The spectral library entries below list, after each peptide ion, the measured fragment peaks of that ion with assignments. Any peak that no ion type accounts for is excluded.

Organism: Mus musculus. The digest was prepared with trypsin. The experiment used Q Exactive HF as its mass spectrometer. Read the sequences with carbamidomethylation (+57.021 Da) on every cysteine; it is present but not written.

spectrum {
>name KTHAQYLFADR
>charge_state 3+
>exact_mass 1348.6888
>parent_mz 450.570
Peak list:
[101.071,10] = Q immonium
[110.072,20] = H immonium
[120.081,76] = F immonium
[136.076,66] = Y immonium
[175.119,48] = y1
[191.118,30] = int. FA-CO
[200.103,5] = int. AQ
[209.103,3] = int. HA
[219.113,10] = int. FA
[219.626,5] = b4(2+)
[239.113,4] = int. TH
[249.160,9] = int. YL-CO
[254.629,9] = y4(2+)
[273.120,5] = y2-NH3
[275.142,26] = b5-NH3(2+)
[277.156,4] = int. YL
[283.655,3] = b5(2+)
[290.146,5] = y2
[344.156,3] = y3-NH3
[356.675,9] = b6-NH3(2+)
[361.183,41] = y3
[365.187,13] = b6(2+)
[438.210,4] = int. THAQ
[491.227,5] = y4-NH3
[508.251,100] = y4
[549.278,11] = b5-NH3
[566.304,12] = b5
[603.321,4] = y5-H2O
[621.336,32] = y5
[712.342,4] = b6-NH3
[729.366,15] = b6
[784.396,13] = y6
}
Probability: 99%

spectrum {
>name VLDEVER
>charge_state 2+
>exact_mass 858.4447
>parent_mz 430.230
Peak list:
[102.055,4] = E immonium
[175.119,32] = y1
[185.165,74] = a2
[201.123,10] = int. LD-CO
[213.160,18] = b2
[229.119,7] = int. LD
[287.135,4] = y2-NH3
[304.161,4] = y2
[328.187,2] = b3
[403.229,12] = y3
[532.272,23] = y4
[647.297,100] = y5
[760.382,34] = y6
}
Probability: 99%